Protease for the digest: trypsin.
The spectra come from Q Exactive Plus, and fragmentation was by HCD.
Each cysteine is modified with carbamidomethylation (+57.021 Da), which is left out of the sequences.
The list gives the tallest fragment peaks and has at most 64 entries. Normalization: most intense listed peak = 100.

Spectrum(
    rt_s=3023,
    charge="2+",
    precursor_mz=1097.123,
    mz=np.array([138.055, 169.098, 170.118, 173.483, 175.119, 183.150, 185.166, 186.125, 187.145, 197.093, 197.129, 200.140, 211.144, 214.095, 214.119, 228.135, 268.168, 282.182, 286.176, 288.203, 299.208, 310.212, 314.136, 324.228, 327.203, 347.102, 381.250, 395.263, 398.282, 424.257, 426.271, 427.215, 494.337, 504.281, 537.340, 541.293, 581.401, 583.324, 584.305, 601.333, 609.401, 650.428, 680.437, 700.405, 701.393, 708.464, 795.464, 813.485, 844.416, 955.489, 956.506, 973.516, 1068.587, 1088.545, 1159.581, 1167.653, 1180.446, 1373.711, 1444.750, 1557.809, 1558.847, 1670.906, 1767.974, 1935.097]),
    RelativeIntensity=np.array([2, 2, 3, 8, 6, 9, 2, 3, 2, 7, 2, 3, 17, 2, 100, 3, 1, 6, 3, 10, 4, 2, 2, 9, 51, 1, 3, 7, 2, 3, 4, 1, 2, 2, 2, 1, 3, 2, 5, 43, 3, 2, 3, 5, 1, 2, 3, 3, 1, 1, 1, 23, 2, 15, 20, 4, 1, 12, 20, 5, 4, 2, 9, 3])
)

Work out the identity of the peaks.
y1: 175.119
internal-PL-CO: 183.150
a2: 186.125
b2-NH3: 197.093
internal-VP: 197.129
internal-NI-CO: 200.140
internal-PL: 211.144
b2: 214.119
internal-NI: 228.135
internal-AK[hydroxyisobutyryl]: 286.176
y2: 288.203
a3: 299.208
internal-IVP: 310.212
internal-PSE: 314.136
internal-PLI: 324.228
b3: 327.203
internal-ADC: 347.102
internal-NIVP: 424.257
b4: 426.271
y4: 504.281
y5-H2O: 583.324
y5-NH3: 584.305
y5: 601.333
internal-PLIAK[hydroxyisobutyryl]: 609.401
internal-PLIAK[hydroxyisobutyryl]A: 680.437
y6: 700.405
y7: 813.485
y8: 973.516
y9: 1088.545
y10: 1159.581
y11: 1373.711
y12: 1444.750
y14: 1670.906
y15: 1767.974

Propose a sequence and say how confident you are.
VNIVPLIAK[hydroxyisobutyryl]ADCLVPSEIR
Match confidence: 90%
Alternative assignments: nothing close

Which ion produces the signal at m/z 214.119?
For m/z 214.119, the assignment is b2: the first 2 residues (VN), charge 1+.

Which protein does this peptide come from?
Septin-5 (Septin5, Q9Z2Q6), residues 182 to 200 (not unique: other genes encoding it, 1).

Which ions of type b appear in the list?
b2, b3 and b4.